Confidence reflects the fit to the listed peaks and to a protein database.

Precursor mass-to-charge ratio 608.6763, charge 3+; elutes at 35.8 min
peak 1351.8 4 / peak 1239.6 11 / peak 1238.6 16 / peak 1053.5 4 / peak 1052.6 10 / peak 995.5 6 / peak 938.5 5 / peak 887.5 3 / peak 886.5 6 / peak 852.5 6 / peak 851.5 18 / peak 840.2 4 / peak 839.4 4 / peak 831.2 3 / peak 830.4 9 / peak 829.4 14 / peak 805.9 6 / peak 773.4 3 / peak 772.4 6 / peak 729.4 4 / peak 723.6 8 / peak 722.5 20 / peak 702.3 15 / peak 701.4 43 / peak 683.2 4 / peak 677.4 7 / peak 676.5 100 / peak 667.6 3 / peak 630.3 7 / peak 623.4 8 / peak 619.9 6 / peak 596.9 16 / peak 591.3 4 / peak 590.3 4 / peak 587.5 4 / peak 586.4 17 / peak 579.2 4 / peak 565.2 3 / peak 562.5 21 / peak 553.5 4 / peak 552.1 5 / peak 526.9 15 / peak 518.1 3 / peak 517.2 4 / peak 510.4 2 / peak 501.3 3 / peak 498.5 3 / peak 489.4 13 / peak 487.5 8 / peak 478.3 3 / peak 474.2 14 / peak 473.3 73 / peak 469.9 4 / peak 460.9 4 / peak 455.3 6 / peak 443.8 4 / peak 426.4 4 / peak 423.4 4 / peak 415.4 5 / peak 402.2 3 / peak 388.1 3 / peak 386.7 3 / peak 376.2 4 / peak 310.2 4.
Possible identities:
1. LPVISLVESGGADLPTQK [0.99]
Precursor mass error: +1.7 ppm | Share of listed intensity explained: 82% | Bonds covered: 14 of 17 | Protein match: Probable biotin-dependent acyl-coenzyme A carboxylase beta2 subunit (accD2, O86318) | Protein's organism: Mycobacterium tuberculosis | Neutral mass: 1823.007 Da
Labelled peaks: 376.2: y(3); 473.3: y(4); 586.4: y(5); 701.4: y(6); 772.4: y(7); 386.7: y(7)^2+; 829.4: y(8); 886.5: y(9); 443.8: y(9)^2+; 487.5: y(10)^2+; 310.2: b(3); 423.4: b(4); 510.4: b(5); 623.4: b(6); 722.5: b(7); 851.5: b(8); 938.5: b(9); 469.9: b(9)^2+; 995.5: b(10); 1052.6: b(11); 526.9: b(11)^2+; 562.5: b(12)^2+; 1238.6: b(13); 619.9: b(13)^2+; 1351.8: b(14); 676.5: b(14)^2+; 839.4: b(17)^2+; 455.3: y(4)-H2O; 489.4: b(10)-H2O^2+; 474.2: y(4) 13C; 587.5: y(5) 13C; 702.3: y(6) 13C; 723.6: b(7) 13C; 773.4: y(7) 13C; 830.4: y(8) 13C; 852.5: b(8) 13C; 887.5: y(9) 13C; 1053.5: b(11) 13C; 1239.6: b(13) 13C

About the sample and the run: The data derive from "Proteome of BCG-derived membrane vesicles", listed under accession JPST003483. The biological material was derived from Mycobacterium tuberculosis variant bovis BCG. Sample conditions: strain: BCG; material: membrane vesicles; extract: SDS-PAGE in-gel tryptic digest. For digestion, trypsin was used. The mass spectrometer was LTQ Orbitrap Velos Pro. Fragments were measured at unit resolution, so match them within 0.5 m/z.